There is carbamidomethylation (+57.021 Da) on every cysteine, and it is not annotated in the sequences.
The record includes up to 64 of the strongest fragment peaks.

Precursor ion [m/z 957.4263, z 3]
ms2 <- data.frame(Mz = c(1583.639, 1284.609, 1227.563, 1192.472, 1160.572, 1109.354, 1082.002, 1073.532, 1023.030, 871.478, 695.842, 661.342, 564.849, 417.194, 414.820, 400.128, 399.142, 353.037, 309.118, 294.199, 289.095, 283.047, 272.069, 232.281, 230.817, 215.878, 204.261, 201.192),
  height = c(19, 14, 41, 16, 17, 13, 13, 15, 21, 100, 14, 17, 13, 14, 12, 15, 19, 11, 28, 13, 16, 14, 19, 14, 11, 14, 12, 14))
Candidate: QCQPPVCTHNMLEDSSDPILNCVR
Confidence: 90%
Elemental formula: C116H188N36O41S4; Precursor mass error: -1.6 ppm; Share of listed intensity explained: 51%; Bonds covered: 6 of 23; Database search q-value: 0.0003; Protein: Glycogen [starch] synthase (GYS1, A0A671VQQ0); Organism: Sparus aurata; Observed mass: 2869.257 Da
Fragment matches: 272.069 -> b2-NH3, 289.095 -> b2, 399.142 -> b3-H2O, 400.128 -> b3-NH3, 417.194 -> y3-NH3, 661.342 -> y5, 871.478 -> y7, 1073.532 -> y9, 1160.572 -> y10, 1227.563 -> y21 2+

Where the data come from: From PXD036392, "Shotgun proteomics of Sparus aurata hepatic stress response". Sample origin: Sparus aurata. Conditions of this sample: material: liver; trial: net handling; time: 45 days. The sample was digested using trypsin. The mass spectrometer was Q Exactive.